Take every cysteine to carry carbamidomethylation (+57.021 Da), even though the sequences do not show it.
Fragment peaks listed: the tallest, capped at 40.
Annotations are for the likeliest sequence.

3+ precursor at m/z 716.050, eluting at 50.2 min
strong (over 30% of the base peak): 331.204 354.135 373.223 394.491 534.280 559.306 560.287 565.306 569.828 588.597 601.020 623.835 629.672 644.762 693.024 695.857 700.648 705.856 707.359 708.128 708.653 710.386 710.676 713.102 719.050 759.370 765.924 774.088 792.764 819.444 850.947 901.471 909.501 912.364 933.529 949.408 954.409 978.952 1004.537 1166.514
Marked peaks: 331.204 is y3 +GVR, 901.471 is y9, 373.223 is b3 +KIM, 819.444 is b7, 559.306 is b10^2 +INA, 707.359 is b13-H2O^2, 710.386 is parent-NH3^3
Peptide call: KIMGEFLINAQGEDVVAGVR (fairly confident)
Chemical formula: C94H156N26O29S
Monoisotopic mass: 2145.1252 Da
Share of listed intensity explained: 23%
Backbone bonds with an ion: 5 of 19
From protein: pyruvate, phosphate dikinase (NEF87_001511, A0ABY6HRP1)
Location: 271-290
Organism: Candidatus Lokiarchaeum

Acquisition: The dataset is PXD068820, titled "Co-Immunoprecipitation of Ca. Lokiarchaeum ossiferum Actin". Sampled organism(s): Candidatus Lokiarchaeum ossiferum. The sample: material: formaldehyde-crosslinked cell lysate; treatment: anti-Lokiactin antibody pull-down; extract: immunoprecipitation, on-bead digest. Protein cleavage by trypsin. Measurements were performed with timsTOF HT as the instrument.